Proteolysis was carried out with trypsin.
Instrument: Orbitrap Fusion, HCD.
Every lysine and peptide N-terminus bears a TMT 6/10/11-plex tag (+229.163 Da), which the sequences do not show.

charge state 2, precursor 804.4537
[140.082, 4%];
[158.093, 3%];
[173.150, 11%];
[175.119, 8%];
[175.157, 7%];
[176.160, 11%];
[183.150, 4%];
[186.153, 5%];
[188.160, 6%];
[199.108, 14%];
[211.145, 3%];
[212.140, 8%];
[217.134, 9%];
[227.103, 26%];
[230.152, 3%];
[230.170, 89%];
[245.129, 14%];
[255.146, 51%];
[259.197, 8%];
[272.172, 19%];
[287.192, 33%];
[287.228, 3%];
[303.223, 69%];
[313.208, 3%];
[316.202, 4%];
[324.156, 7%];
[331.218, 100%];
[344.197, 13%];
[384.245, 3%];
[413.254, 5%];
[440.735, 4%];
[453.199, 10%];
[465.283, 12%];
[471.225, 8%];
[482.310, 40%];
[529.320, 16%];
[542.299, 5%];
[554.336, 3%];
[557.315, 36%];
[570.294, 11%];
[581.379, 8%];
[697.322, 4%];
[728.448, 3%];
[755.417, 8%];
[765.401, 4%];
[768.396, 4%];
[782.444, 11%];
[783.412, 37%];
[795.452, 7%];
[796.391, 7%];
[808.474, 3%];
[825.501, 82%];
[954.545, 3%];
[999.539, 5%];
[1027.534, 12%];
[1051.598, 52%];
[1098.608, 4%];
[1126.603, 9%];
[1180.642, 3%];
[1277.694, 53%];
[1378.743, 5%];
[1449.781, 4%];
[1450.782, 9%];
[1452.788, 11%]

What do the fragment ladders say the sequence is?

The precursor's neutral mass is 1606.893 Da, given m/z 804.4537 and charge 2+.

For the y series, read from the C-terminus and start from water plus a proton (19.018):
y1 175.119: +156.101 = R
y2 272.172: +97.053 = P
y4 482.310: +210.138 = a gap that fits L/I + P (order open)
y5 581.379: +99.069 = V
y6 728.448: +147.069 = F
y7 825.501: +97.053 = P
y8 954.545: +129.044 = E
y9 1051.598: +97.053 = P
y10 1180.642: +129.044 = E
y11 1277.694: +97.052 = P
End of the y ladder to MH+: 330.21 = T with the terminal +229.16

b series, read from the N-terminus, starting from a proton (1.007):
b1 331.218: +330.211 = T with the terminal +229.16
b3 557.315: +226.097 = a gap that fits E + P (order open)
b5 783.412: +226.097 = a gap that fits E + P (order open)
b7 1027.534: +244.122 = a gap that fits F + P, or L/I + M (order open)
b8 1126.603: +99.069 = V

From these steps alone: TPEPEPFV[210.138 Da]PR.

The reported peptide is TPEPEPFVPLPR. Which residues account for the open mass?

The gap of 210.138 is PL, calculated 210.137.
The whole peptide comes to 1606.892 Da, against 1606.893 measured.

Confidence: 99%
Peak identities: y1-NH3 (158.093); y1 (175.119); PL-CO internal (183.150); PE-CO internal (199.108); PL internal (211.145); PF-CO internal (217.134); PE internal (227.103); intact tag (230.170); PF internal (245.129); y2-NH3 (255.146); y2 (272.172); a1 (303.223); PEP internal (324.156); b1 (331.218); PFV internal (344.197); y7++ (413.254); PEPE internal (453.199); y4-NH3 (465.283); PEPF internal (471.225); y4 (482.310); a3 (529.320); PFVPL internal (554.336); b3 (557.315); PEPFV internal (570.294); y5 (581.379); PEPEPF internal (697.322); y6 (728.448); a5 (755.417); b5-H2O (765.401); b5 (783.412); precursor-H2O++ (795.452); y7-NH3 (808.474); y7 (825.501); y8 (954.545); a7 (999.539); b7 (1027.534); y9 (1051.598); a8 (1098.608); b8 (1126.603); y10 (1180.642); y11 (1277.694)